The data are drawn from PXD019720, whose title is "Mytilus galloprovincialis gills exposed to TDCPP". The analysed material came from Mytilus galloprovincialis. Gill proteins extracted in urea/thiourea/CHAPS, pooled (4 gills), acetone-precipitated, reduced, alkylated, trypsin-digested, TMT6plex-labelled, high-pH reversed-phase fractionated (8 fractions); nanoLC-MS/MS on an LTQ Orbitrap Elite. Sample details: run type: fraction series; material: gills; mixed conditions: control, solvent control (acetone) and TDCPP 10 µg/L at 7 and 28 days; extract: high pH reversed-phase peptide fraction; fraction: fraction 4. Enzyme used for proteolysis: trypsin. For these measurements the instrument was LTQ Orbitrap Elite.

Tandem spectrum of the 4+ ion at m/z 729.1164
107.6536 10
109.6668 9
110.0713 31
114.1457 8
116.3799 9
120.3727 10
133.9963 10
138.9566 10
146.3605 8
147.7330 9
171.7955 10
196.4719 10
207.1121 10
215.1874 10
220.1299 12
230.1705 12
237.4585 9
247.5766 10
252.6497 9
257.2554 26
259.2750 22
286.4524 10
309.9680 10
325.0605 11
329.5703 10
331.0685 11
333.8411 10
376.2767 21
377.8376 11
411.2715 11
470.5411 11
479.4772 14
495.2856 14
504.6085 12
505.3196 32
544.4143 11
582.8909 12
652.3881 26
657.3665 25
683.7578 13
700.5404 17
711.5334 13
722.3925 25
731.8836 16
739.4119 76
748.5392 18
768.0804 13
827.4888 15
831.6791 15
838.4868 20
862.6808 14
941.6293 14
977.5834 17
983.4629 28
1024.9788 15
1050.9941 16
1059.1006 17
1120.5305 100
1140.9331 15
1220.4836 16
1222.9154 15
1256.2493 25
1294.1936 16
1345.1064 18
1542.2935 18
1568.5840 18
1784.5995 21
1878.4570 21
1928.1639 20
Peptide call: [TMT6plex]-YTIDC[Carbamidomethyl]THPVEDGIMDVVSFEK[TMT6plex] [probable, 90%]
Modified residues: a TMT 6/10/11-plex tag on the N-terminus, carbamidomethylation on C5 and a TMT 6/10/11-plex tag on K21
Elemental formula: C123[13C]8H203N27[15N]2O41S2
Theoretical neutral mass: 2912.4342 Da
Mass error: +0.8 ppm
Matched intensity: 32%
Precursor neutral mass: 2912.436 Da
Order taken from the database: Y1-D4, C5-T6, P8-V16
Assigned peaks: 376.2767: y1 | 505.3196: y2 | 652.3881: y3 | 739.4119: y4 | 838.4868: y5 | 722.3925: b4 | 983.4629: b6 | 1120.5305: b7 | 110.0713: imm H | 230.1705: intact tag